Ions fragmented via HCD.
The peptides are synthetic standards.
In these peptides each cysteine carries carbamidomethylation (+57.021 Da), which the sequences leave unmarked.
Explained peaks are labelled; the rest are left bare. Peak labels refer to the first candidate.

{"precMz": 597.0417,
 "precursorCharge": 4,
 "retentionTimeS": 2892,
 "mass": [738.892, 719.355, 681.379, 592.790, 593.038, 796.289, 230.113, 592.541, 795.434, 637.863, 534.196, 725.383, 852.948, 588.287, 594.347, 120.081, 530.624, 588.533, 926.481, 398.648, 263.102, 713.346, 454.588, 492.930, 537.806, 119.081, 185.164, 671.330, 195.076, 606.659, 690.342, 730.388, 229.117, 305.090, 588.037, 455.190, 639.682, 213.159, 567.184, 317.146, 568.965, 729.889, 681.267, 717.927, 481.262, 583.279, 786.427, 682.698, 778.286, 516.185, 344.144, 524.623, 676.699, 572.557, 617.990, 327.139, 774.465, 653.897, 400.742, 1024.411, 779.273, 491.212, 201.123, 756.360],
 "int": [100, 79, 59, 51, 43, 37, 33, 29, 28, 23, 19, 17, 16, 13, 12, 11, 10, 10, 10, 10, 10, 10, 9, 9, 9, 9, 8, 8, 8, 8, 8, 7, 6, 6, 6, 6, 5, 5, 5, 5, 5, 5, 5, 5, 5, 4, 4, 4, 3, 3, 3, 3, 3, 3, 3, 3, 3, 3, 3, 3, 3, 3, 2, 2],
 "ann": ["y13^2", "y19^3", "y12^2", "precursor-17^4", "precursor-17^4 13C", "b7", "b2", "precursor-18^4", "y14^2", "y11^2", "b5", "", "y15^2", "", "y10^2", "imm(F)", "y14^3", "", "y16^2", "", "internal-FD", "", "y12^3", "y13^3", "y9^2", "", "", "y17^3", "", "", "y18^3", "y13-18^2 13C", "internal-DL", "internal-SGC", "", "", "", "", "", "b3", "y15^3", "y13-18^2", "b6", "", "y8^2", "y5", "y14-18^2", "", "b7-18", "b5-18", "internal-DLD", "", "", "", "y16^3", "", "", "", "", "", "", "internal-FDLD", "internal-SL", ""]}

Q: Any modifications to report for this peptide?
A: Modifications to report: none.

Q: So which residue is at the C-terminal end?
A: Arginine, i.e. R.

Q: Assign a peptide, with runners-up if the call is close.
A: TQSGCFDLDSSLLHLKSFSSR
Estimated confidence: confident

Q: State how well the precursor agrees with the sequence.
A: Error in ppm: -2.2 (calculated m/z 597.0430).

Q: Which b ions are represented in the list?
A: b2, b3, b5, b6 and b7.

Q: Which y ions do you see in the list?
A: y5, y8, y9, y10, y11, y12, y13, y14, y15, y16, y17, y18 and y19.

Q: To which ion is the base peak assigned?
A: m/z 738.892 is y13^2: the last 13 residues (DSSLLHLKSFSSR), charge 2+.